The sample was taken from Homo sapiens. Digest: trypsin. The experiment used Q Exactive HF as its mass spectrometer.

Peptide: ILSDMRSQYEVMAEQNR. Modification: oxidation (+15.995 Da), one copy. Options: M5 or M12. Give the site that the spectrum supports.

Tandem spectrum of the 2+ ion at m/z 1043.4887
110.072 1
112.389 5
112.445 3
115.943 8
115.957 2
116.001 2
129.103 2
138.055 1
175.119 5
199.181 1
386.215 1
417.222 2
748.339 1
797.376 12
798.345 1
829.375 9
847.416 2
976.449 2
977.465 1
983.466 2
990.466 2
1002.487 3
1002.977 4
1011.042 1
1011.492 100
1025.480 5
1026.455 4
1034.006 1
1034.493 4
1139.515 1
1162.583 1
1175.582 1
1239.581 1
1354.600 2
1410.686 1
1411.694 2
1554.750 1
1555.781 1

The assignment to M5 agrees with y7 at 847.416, y8 at 976.449 and y11 at 1354.600, while the assignment to M12 does not. Result: site M5, ILSDM[Oxidation]RSQYEVMAEQNR.

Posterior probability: 99%
Assignments: 175.119 y1, 199.181 a2, 417.222 y3, 748.339 y6, 797.376 y13-CH4SO 2+, 829.375 y13 2+, 847.416 y7, 976.449 y8, 1011.492 p-CH4SO 2+, 1034.493 p-H2O 2+, 1139.515 y9, 1239.581 b10, 1354.600 y11